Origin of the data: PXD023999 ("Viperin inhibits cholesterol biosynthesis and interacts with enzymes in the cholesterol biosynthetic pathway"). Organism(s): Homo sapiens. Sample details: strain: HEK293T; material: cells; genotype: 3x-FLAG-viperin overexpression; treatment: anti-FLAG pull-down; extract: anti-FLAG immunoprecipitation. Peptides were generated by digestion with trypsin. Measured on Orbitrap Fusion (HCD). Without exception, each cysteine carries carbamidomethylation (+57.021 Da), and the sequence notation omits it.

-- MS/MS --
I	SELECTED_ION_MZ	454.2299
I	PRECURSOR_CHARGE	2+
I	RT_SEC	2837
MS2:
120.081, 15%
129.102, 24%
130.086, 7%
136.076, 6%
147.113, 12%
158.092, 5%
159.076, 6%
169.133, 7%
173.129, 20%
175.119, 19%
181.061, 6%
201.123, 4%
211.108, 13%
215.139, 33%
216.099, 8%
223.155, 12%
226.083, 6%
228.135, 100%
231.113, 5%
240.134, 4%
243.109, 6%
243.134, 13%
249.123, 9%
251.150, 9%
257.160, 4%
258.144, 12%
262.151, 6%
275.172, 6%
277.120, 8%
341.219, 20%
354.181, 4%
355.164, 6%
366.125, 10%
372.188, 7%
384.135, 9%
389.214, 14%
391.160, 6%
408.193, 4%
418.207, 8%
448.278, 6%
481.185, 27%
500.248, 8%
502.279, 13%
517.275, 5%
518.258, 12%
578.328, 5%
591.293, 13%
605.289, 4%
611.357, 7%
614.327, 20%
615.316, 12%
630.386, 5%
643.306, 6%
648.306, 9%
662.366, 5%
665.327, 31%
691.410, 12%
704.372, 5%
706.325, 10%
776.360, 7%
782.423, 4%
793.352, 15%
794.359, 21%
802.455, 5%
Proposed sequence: LEFENQK
Match probability: 99%
Theoretical neutral mass: 906.4447 Da
Matched intensity: 29%
From protein: Structural maintenance of chromosomes protein 1A (SMC1A, Q14683)
Protein positions: 808-814
Precursor neutral mass: 906.445 Da
Order not fixed by the main ion series: L1-E2
Assigned peaks:
immonium F 120.081
y1-H2O 129.102
y1-NH3 130.086
y1 147.113
a2 215.139
b2 243.134
y2-H2O 257.160
y2-NH3 258.144
y2 275.172
y3 389.214
int. FEN 391.160
y4-H2O 500.248
y4 518.258
y5-NH3 648.306
y5 665.327
y6-H2O 776.360